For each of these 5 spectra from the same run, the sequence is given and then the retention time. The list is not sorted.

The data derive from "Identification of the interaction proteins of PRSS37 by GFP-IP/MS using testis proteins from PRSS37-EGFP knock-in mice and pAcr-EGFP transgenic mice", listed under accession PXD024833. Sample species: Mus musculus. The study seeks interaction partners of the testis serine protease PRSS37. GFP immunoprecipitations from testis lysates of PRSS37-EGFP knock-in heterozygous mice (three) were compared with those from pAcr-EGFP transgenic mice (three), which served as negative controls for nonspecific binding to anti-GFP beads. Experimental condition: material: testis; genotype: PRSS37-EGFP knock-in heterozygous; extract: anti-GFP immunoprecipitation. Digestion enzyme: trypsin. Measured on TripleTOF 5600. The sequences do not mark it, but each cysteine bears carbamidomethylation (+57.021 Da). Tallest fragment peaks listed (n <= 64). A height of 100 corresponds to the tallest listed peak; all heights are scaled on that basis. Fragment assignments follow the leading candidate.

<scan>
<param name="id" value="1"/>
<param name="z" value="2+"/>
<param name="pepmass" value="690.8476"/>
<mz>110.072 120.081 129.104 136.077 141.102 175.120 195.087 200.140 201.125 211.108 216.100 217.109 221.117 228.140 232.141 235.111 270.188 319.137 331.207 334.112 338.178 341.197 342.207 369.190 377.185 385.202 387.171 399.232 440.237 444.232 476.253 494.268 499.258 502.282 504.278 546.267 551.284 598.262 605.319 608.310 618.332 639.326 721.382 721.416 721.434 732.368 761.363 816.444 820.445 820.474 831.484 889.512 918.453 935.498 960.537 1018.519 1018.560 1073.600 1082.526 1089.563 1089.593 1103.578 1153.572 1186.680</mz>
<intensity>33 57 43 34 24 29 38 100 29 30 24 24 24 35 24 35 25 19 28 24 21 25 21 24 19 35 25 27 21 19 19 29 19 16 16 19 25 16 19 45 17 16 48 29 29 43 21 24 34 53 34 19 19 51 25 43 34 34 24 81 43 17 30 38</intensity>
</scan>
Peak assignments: 175.120: y1; 232.141: y2; 331.207: y3; 494.268: y4; 608.310: y5; 820.474: y7; 935.498: y8; 1082.526: y9; 1153.572: y10; 918.453: y8-NH3; 211.108: b2-NH3; 200.140: a2; 377.185: NYV internal; 136.077: imm Y
First choice: NIAM(+15.99)DVLNYVGR
Confidence: 99%
Other contenders: none close
Retention time: 63.6 min

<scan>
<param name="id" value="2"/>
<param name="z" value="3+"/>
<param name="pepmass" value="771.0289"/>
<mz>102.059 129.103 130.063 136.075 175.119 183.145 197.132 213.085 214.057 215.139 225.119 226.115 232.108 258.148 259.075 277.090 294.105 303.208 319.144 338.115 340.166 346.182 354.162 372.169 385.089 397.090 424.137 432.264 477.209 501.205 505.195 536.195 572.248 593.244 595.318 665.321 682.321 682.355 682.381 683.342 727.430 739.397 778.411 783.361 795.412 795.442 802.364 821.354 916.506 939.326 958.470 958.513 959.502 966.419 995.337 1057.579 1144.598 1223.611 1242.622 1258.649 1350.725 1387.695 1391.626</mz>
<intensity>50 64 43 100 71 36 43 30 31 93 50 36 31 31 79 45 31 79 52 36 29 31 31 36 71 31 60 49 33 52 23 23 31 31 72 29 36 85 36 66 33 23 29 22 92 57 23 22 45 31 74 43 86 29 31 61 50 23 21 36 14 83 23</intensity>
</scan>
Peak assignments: 175.119: y1; 303.208: y2; 432.264: y3; 595.318: y4; 682.355: y5; 795.442: y6; 958.513: y7; 1057.579: y8; 1144.598: y9; 1258.649: y10; 1387.695: y11; 665.321: y5-NH3; 778.411: y6-NH3; 354.162: b3-H2O; 501.205: b4-H2O; 215.139: a2; 136.075: imm Y
First choice: EIEM(+15.99)YNQENSVYLSYEKR
Confidence: 99%
Other contenders: none close
Retention time: 39.3 min

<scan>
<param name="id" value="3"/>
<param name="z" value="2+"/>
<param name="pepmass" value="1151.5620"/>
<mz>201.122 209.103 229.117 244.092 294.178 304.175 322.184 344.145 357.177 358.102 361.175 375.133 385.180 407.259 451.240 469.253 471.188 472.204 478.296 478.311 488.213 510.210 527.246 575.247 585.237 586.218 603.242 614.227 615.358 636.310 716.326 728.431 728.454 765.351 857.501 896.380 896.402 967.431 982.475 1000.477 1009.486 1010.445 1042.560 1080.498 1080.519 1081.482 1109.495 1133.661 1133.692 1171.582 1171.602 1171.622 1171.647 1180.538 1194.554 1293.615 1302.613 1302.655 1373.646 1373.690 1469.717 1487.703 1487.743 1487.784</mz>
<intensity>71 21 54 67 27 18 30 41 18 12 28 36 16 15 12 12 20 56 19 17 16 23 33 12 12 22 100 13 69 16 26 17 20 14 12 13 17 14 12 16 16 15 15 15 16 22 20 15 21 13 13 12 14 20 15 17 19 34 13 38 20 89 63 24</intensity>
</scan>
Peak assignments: 294.178: y2; 407.259: y3; 478.296: y4; 615.358: y5; 728.454: y6; 857.501: y7; 1042.560: y9; 1171.602: y10; 1302.655: y11; 1373.690: y12; 1487.743: y13; 229.117: b2; 344.145: b3; 472.204: b4; 603.242: b5; 716.326: b6; 1000.477: b9; 1469.717: y13-H2O; 585.237: b5-H2O; 586.218: b5-NH3; 982.475: b9-H2O; 201.122: a2; 575.247: a5; 209.103: HA internal; 244.092: DQ internal; 322.184: IHA internal; 357.177: IDQ internal; 375.133: DQM internal; 469.253: HAIF internal; 488.213: IDQM internal
First choice: DIDQMLVNAMENAEIHAIFK
Confidence: 99%
Other contenders: none close
Retention time: 69.7 min

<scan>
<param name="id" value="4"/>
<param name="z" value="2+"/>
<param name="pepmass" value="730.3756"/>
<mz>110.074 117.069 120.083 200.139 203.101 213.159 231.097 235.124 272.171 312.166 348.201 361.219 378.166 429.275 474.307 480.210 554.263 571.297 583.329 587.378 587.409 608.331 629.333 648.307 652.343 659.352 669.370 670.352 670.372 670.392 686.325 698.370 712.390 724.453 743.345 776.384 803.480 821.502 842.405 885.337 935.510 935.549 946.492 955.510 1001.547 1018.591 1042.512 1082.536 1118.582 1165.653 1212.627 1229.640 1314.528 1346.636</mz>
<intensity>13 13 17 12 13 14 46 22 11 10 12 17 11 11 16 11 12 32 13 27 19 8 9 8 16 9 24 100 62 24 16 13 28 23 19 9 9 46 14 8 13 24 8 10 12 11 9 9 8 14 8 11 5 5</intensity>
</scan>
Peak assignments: 361.219: y3; 474.307: y4; 587.378: y5; 724.453: y6; 821.502: y7; 935.549: y8; 1229.640: y10; 231.097: b2; 378.166: b3; 803.480: y7-H2O; 1165.653: y10-CH4SO; 1212.627: y10-NH3; 203.101: a2; 698.370: precursor-CH4SO++; 348.201: PHL internal; 110.074: imm H; 120.083: imm F
First choice: TEFM(+15.99)NPHLISVR
Confidence: 99%
Other contenders: none close
Retention time: 38.2 min

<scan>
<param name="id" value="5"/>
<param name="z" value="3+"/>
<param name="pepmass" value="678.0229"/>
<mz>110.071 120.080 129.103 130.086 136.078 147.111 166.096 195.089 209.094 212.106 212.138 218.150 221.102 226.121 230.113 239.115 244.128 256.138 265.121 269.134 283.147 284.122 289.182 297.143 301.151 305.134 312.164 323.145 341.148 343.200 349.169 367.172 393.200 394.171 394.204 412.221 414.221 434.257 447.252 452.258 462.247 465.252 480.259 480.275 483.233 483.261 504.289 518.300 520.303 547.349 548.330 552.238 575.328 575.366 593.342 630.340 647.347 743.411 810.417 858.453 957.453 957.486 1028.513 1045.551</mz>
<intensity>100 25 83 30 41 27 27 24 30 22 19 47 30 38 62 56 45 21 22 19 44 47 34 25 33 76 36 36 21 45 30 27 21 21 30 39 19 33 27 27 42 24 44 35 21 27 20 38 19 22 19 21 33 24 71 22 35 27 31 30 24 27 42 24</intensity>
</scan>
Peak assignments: 147.111: y1; 218.150: y2; 289.182: y3; 447.252: y5; 518.300: y6; 647.347: y7; 957.453: y9; 1028.513: y10; 239.115: b2; 367.172: b3; 480.259: b4; 593.342: b5; 129.103: y1-H2O; 130.086: y1-NH3; 221.102: b2-H2O; 462.247: b4-H2O; 575.328: b5-H2O; 743.411: b7-H2O; 858.453: b8-H2O; 226.121: TAA-H2O internal; 230.113: AGT internal; 244.128: TAA internal; 284.122: PAD internal; 301.151: AGTA internal; 343.200: TQL internal; 412.221: PADK internal; 110.071: imm H; 120.080: imm F; 136.078: imm Y
First choice: HTQLLPADKAFYEAGTAAK
Confidence: 99%
Other contenders: none close
Retention time: 39.7 min